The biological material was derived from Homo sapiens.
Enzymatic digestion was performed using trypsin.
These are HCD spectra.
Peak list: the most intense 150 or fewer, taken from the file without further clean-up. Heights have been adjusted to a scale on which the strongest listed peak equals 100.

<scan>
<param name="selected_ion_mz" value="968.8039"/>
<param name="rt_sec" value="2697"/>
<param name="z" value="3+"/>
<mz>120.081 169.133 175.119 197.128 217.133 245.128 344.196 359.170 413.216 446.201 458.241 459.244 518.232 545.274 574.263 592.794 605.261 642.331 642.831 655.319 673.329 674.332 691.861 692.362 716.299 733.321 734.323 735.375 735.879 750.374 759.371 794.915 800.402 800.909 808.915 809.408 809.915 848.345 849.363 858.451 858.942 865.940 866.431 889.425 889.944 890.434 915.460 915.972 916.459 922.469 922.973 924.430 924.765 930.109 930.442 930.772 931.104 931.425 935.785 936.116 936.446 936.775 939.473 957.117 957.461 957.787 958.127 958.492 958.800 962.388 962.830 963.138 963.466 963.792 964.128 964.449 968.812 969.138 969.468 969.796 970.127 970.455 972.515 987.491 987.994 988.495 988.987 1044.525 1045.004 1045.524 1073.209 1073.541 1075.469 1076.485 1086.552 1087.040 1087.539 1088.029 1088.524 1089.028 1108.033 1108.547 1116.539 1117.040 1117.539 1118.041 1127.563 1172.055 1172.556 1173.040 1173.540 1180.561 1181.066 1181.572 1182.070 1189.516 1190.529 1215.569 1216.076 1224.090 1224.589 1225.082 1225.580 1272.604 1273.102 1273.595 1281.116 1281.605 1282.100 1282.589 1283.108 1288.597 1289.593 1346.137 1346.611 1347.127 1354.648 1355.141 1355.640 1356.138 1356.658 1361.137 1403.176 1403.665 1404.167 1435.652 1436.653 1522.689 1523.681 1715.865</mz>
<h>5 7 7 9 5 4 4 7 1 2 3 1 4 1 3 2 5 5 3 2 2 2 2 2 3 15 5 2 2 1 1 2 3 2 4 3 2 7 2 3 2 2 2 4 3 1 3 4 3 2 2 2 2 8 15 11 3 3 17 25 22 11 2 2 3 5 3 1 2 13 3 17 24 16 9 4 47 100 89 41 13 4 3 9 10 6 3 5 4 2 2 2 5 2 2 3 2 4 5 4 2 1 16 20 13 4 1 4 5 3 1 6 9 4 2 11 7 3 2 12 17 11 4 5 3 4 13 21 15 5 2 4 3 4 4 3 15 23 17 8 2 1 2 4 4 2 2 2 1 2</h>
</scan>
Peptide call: VPFNSQGSNPVRVSFVNLNDQSGNGDR, 99%
Mods: none
Molecular formula: C122H190N40O43
Error: -0.4 ppm
Share of listed intensity explained: 56%
Bonds covered: 22 of 26
Protein match: WD repeat-containing protein 20 (WDR20, Q8TBZ3)
Residues the ladder does not order: P10-V11, G23-D26
Fragment assignments:
y1	175.119
y5	518.232
y6	605.261
y7	733.321
y8	848.345
y9	962.388
y10	1075.469
y11	1189.516
y12	1288.597
y13	1435.652
y14	1522.689
y16++	889.425
y18++	987.491
y19++	1044.525
y20++	1088.029
y21++	1116.539
y22++	1180.561
y23++	1224.090
y24++	1281.116
y25++	1354.648
y26++	1403.176
y26+++	935.785
b2	197.128
b3	344.196
b4	458.241
b5	545.274
b6	673.329
b9	931.425
b11	1127.563
b12++	642.331
b13++	691.861
b14++	735.375
b15++	808.915
b16	1715.865
b16++	858.451
b17++	915.460
b20++	1086.552
y7-NH3	716.299
y21-NH3++	1108.033
y22-NH3++	1172.055
y23-NH3++	1215.569
y24-NH3++	1272.604
y25-NH3++	1346.137
b6-H2O	655.319
b15-NH3++	800.402
a2	169.133
precursor-NH3+++	963.138
int. PF-CO	217.133
int. PF	245.128
int. PFN	359.170
int. PFNS	446.201
int. PFNSQ	574.263
imm. F	120.081
b4 isotope	459.244
b12++ isotope	642.831
b6 isotope	674.332
b13++ isotope	692.362
y7 isotope	734.323
b14++ isotope	735.879
b15-NH3++ isotope	800.909
y26+++ isotope	936.116
y26+++ 2nd isotope	936.446
y26+++ 3rd isotope	936.775
precursor-NH3+++ isotope	963.466
precursor-NH3+++ 2nd isotope	963.792
precursor-NH3+++ 3rd isotope	964.128
y18++ isotope	987.994
y18++ 2nd isotope	988.495
y20++ isotope	1088.524
y20++ 2nd isotope	1089.028
y21++ isotope	1117.040
y21++ 2nd isotope	1117.539
y21++ 3rd isotope	1118.041
y22-NH3++ isotope	1172.556
y22++ isotope	1181.066
y22++ 2nd isotope	1181.572
y22++ 3rd isotope	1182.070
y11 isotope	1190.529
y23-NH3++ isotope	1216.076
y23++ isotope	1224.589
y23++ 2nd isotope	1225.082
y23++ 3rd isotope	1225.580
y24-NH3++ isotope	1273.102
y24-NH3++ 2nd isotope	1273.595
y12 isotope	1289.593
y25++ isotope	1355.141
y25++ 2nd isotope	1355.640
y25++ 3rd isotope	1356.138
y13 isotope	1436.653
y14 isotope	1523.681